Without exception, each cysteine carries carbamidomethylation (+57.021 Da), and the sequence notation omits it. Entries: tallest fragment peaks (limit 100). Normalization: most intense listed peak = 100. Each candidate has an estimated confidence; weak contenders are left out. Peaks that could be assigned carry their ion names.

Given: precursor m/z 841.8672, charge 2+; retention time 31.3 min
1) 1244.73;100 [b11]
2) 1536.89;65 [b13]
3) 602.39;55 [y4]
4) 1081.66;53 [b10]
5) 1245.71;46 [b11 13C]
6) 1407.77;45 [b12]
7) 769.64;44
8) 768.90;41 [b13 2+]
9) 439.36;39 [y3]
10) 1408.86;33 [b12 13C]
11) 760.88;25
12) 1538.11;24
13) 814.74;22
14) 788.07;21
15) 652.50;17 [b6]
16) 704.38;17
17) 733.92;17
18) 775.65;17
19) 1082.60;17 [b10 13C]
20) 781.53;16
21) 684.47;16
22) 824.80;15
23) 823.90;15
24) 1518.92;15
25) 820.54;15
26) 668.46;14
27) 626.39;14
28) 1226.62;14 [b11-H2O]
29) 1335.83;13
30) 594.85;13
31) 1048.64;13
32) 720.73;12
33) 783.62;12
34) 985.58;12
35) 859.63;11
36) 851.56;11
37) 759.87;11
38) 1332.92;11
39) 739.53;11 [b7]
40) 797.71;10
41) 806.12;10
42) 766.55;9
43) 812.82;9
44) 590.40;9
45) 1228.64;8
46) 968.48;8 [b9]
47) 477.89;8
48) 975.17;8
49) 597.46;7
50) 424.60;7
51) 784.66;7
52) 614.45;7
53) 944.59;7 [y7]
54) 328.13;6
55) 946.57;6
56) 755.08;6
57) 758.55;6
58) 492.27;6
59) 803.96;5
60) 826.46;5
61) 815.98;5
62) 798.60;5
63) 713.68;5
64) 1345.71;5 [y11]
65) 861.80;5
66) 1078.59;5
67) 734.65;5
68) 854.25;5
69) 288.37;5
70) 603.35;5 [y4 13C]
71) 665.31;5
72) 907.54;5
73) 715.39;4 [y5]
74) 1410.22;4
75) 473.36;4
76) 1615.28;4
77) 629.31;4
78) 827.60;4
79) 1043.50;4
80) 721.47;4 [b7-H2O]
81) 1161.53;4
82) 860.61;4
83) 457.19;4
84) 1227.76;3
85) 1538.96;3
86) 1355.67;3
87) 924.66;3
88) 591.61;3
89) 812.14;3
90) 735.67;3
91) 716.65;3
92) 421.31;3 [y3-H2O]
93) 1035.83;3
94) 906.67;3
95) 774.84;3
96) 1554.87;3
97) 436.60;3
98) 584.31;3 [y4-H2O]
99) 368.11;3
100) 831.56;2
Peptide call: HISAQDSNDLYYEQ
ID confidence: 0.99
Molecular formula: C72H103N19O28
Precursor mass error: -1.3 ppm
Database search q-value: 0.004
Species: Acanthamoeba castellanii
Termini: one end was not made by the enzyme

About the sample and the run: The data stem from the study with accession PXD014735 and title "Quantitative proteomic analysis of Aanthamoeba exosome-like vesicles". Organism(s): Acanthamoeba castellanii. The study characterises extracellular vesicles released by the free-living amoeba Acanthamoeba castellanii and tests their effects on host cells. Vesicles purified from culture supernatant were profiled by label-free LC-MS/MS proteomics in a single run. Recorded for this sample: strain: ATCC 30010; material: extracellular vesicles from culture supernatant; medium: PYG medium (proteose peptone yeast extract glucose); extract: exosome-like vesicle protein, trypsin digest, desalted. Digestion protease: trypsin. How were the spectra acquired? On LTQ Orbitrap, using CID. Fragment tolerance: 0.5 m/z.